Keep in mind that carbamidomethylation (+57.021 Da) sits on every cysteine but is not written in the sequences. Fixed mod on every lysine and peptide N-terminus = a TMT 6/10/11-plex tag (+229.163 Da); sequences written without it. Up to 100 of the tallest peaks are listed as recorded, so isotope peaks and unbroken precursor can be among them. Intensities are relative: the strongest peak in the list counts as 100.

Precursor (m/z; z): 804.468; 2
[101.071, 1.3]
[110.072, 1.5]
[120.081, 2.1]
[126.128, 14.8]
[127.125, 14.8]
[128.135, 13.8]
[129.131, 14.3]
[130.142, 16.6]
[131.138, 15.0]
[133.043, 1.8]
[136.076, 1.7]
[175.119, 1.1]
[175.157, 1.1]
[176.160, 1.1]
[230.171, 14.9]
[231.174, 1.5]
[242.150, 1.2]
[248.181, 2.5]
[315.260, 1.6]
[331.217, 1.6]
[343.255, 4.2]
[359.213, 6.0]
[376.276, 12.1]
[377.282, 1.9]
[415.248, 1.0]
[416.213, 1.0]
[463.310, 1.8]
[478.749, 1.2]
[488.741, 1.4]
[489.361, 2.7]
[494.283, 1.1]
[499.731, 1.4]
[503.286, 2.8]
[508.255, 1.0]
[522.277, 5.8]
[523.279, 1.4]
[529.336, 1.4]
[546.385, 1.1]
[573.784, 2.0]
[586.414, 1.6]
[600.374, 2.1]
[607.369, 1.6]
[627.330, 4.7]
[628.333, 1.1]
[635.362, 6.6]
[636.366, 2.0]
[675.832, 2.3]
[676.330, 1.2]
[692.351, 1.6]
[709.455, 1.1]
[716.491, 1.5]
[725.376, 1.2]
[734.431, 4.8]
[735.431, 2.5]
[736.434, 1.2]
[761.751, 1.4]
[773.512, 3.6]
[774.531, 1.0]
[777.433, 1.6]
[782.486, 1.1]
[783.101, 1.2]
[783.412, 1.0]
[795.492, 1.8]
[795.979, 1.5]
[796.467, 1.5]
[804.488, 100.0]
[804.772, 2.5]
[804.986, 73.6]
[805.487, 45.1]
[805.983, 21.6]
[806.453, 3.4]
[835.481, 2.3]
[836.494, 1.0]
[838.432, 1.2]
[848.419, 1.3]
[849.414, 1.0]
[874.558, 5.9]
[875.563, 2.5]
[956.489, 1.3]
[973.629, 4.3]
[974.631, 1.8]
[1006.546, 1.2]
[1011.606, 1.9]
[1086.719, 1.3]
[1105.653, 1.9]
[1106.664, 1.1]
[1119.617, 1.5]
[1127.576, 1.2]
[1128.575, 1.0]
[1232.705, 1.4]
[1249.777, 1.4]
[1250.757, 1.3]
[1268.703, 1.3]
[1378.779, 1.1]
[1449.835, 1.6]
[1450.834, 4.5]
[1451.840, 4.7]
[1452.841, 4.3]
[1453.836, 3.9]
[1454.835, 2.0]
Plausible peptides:
- LCPEGLYGIK [99%]
Modified residues: only the fixed ones; Intensity explained: 26%; Bonds covered: 6 of 9; Residues whose order the peaks leave open: P3-L6
Peak identities:
tag reporter 126.13
tag reporter 127.13
tag reporter 128.14
tag reporter 129.13
tag reporter 130.14
tag reporter 131.14
imm(C(cam)) 133.04
imm(Y) 136.08
whole tag 230.17
whole tag isotope 231.17
a1 315.26
b1 343.26
y1 376.28
y1 isotope 377.28
y2 489.36
b2 503.29
y3 546.39
y4 709.46
y8 1105.65
y8 isotope 1106.66
Probable co-eluting peptide: EYIVTGGGLLK [z=2] - b2 522.28, b3 635.36, y5 716.49, b4 734.43, y6 773.51, b5 835.48, y7 874.56, y8 973.63, b8 1006.55, b10 1232.71, y10 1249.78

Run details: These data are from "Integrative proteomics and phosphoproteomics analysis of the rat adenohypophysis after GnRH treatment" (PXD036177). The sample was sourced from Rattus norvegicus. Experimental condition: material: adenohypophysis; multiplexed conditions: negative control and GnRH (gonadorelin) treated. The enzyme used for digestion was trypsin. Data were collected with HCD fragmentation on Q Exactive HF.